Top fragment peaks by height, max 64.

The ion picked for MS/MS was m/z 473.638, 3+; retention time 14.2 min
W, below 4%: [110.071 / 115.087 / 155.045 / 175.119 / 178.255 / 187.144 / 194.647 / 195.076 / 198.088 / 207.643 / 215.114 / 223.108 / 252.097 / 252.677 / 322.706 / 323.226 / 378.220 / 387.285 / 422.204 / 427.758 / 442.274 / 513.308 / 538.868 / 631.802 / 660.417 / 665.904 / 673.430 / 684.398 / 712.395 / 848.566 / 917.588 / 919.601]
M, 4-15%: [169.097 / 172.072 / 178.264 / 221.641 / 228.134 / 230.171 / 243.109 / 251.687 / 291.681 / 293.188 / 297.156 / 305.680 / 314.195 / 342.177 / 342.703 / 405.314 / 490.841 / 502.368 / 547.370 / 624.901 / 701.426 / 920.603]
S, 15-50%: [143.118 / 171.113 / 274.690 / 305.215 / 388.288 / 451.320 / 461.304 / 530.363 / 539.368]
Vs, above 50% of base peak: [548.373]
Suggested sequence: VAGNPK[+304.2071]PK[+304.2071]
Conf.: confident, 99%
Modified residues: a TMTpro tag on K6 and a TMTpro tag on K8 | Elemental formula: C52[13C]14H113N13[15N]4O16 | Order not shown by the fragments: none
Ions assigned: 143.12 a2, 171.11 b2, 172.07 internal GN, 228.13 b3, 243.11 internal AGN, 274.69 y2++, 305.22 intact tag, 342.18 b4, 422.20 b5-NH3, 427.76 b6-NH3++, 451.32 y1, 490.84 y3++, 530.36 y2-H2O, 539.37 y4++, 548.37 y2, 624.90 y6++, 660.42 y7++, 701.43 internal GNPK[+304.2071]

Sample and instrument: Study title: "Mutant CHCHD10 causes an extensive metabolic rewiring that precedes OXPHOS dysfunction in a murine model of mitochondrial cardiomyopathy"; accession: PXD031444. The analysed material came from Mus musculus. Conditions of this sample: material: heart. Cleavage enzyme: trypsin. The measurements used Orbitrap Fusion Lumos as the mass spectrometer and HCD for fragmentation.